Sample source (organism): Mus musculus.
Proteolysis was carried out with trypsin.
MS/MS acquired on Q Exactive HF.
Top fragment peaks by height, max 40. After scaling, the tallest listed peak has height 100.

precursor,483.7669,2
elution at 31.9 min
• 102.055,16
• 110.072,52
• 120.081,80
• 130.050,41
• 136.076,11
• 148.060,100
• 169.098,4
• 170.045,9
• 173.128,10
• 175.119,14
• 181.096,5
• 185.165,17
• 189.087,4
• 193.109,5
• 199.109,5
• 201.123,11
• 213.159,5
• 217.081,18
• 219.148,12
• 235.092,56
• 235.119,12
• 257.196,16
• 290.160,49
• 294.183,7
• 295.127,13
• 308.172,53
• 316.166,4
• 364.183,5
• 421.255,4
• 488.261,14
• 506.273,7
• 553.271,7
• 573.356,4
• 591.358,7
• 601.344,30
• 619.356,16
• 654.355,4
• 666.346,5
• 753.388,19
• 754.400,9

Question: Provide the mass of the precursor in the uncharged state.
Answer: 965.519 Da, the result of (m/z minus 1.00728) times 2.

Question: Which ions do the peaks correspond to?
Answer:
148.060: y1
235.092: y2
308.172: b3
110.072: imm H
290.160: b3-H2O
130.050: y1-H2O
601.344: b6-H2O
217.081: y2-H2O
102.055: imm E
619.356: b6
488.261: b5-H2O
235.119: internal HP
201.123: internal IS
173.128: internal IS-CO
506.273: b5
591.358: a6
181.096: internal PT-H2O
199.109: internal PT

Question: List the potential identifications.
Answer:
* GIHPTIISE (prob. 99%)

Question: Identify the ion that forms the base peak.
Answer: What appears at m/z 148.060 is y1, namely the last residue (E), charge 1+.